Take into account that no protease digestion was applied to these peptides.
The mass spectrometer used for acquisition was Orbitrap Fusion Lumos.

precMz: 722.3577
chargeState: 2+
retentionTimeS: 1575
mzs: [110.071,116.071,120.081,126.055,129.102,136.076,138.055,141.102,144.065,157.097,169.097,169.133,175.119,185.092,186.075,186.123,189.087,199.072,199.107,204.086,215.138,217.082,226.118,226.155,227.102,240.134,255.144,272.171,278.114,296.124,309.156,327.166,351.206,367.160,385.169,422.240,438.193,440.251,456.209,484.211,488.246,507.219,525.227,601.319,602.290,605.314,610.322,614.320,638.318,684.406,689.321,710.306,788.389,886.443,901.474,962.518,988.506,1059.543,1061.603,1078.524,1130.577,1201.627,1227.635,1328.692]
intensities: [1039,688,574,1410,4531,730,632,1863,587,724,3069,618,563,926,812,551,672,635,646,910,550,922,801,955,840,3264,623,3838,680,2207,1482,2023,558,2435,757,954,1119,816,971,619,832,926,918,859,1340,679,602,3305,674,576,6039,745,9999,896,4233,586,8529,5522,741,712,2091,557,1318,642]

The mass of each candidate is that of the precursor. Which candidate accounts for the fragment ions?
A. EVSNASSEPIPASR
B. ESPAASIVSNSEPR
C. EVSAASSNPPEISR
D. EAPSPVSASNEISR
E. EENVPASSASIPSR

ESPAASIVSNSEPR, choice B.

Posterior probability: 99%
Marked peaks: 141.10 [internal PA-CO]; 157.10 [internal SP-CO]; 169.10 [internal PA]; 175.12 [y1]; 185.09 [internal SP]; 189.09 [a2]; 199.07 [b2-H2O]; 199.11 [internal EP-CO]; 217.08 [b2]; 227.10 [internal EP]; 240.13 [internal PAA]; 255.14 [y2-NH3]; 272.17 [y2]; 296.12 [b3-H2O]; 327.17 [internal SPAA]; 367.16 [b4-H2O]; 385.17 [b4]; 440.25 [internal PAASI]; 456.21 [b5]; 488.25 [y4]; 525.23 [b6-H2O]; 602.29 [y5]; 605.31 [y12-H2O(2+)]; 614.32 [y12(2+)]; 638.32 [b7-H2O]; 689.32 [y6]; 788.39 [y7]; 901.47 [y8]; 988.51 [y9]; 1059.54 [y10]; 1130.58 [y11]; 1227.64 [y12]